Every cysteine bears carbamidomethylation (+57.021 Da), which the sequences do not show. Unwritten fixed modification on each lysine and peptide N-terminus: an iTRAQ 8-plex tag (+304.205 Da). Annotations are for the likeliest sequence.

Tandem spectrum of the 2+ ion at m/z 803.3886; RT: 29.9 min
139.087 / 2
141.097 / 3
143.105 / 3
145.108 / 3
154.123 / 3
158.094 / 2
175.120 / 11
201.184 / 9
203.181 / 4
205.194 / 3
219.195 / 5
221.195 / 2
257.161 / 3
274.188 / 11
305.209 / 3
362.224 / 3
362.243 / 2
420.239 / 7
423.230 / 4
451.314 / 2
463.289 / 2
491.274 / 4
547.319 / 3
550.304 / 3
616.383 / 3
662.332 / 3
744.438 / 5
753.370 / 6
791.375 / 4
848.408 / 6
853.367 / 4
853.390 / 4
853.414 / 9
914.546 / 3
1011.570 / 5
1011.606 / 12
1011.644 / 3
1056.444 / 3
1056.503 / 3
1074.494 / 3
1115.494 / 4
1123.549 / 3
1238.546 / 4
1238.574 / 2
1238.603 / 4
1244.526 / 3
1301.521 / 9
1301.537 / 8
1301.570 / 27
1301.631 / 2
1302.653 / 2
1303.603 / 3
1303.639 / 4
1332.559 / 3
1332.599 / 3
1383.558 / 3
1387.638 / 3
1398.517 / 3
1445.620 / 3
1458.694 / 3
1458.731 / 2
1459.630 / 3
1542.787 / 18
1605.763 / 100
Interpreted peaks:
y1: 175.120
y2: 274.188
y4: 550.304
y7: 853.414
y9: 1115.494
y10: 1244.526
b2: 491.274
b4: 753.370
b9: 1332.599
y1-NH3: 158.094
y2-NH3: 257.161
a2: 463.289
Ranked matches:
  GEFDSSEFEVR	very high
Calculated mass: 1604.7625 Da | Precursor error: +0.1 ppm | Share of listed intensity explained: 16% | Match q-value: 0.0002 | Protein's organism: Felis catus | Neutral mass: 1604.763 Da

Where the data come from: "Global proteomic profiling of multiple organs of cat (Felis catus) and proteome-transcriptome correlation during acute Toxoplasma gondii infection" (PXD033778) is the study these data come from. Taxon: Felis catus. Experimental condition: time: 7 days post-infection. Cleavage enzyme: trypsin. Acquisition instrument: TripleTOF 5600.